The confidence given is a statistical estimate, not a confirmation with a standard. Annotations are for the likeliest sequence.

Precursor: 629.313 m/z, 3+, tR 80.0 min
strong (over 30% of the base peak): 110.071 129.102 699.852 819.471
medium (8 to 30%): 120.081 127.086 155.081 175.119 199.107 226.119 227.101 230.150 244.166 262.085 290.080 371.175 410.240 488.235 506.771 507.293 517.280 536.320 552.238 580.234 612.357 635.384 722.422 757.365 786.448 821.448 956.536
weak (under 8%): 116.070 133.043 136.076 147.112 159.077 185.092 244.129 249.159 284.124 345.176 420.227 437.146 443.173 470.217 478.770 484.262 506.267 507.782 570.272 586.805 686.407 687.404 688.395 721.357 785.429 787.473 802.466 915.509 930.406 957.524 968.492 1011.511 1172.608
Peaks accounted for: 175.119 = y1 | 536.320 = y4 | 635.384 = y5 | 722.422 = y6 | 819.471 = y7 | 410.240 = y7++ | 956.536 = y8 | 478.770 = y8++ | 1172.608 = y10 | 586.805 = y10++ | 699.852 = y12++ | 757.365 = y13++ | 488.235 = b4 | 930.406 = b8 | 227.101 = b2-H2O | 116.070 = a1 | 185.092 = internal PS | 230.150 = internal TK | 244.129 = internal KD | 345.176 = internal TKD | 580.234 = internal PESEH | 110.071 = Imm-H | 120.081 = Imm-F
Sequences that fit:
1) (ac)-TTKDPESEHPSVTLFR | high, 99%
Molecular formula: C82H128N22O29
Calculated mass: 1884.9218 Da
Explained intensity: 51%
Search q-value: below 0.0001
Source protein: Aminoacylase-1 (Acy1, Q99JW2)
Protein positions: 2-17
Organism: Mus musculus

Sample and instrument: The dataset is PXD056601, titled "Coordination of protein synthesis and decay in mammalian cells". Biological source: Mus musculus. Protease used: trypsin. The instrument in this experiment was Orbitrap Exploris 480; ions were fragmented by HCD.